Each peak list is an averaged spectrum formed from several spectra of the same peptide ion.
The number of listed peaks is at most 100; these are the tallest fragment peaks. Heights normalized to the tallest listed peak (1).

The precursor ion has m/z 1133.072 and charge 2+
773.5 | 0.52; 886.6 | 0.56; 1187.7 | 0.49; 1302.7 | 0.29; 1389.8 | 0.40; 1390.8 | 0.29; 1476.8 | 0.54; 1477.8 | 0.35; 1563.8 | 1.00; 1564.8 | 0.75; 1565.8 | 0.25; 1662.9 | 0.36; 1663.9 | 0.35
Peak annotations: [(773.5, "y6"), (886.6, "y7 +L"), (1187.7, "y10 +SDV"), (1302.7, "y11 +D"), (1389.8, "y12 +S"), (1476.8, "y13 +S"), (1563.8, "y14 +S"), (1662.9, "y15 +V"), (1390.8, "y12 isotope"), (1477.8, "y13 isotope"), (1564.8, "y14 isotope"), (1663.9, "y15 isotope")]
Top hit: GLAITFVSSSDSDVLNQVQER
Conf.: good, 90%
Modified residues: none
Cleavages seen: 8 of 20

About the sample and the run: Species: Zea mays. MS/MS fragmentation: HCD. Fragment m/z values are accurate only to about 0.5.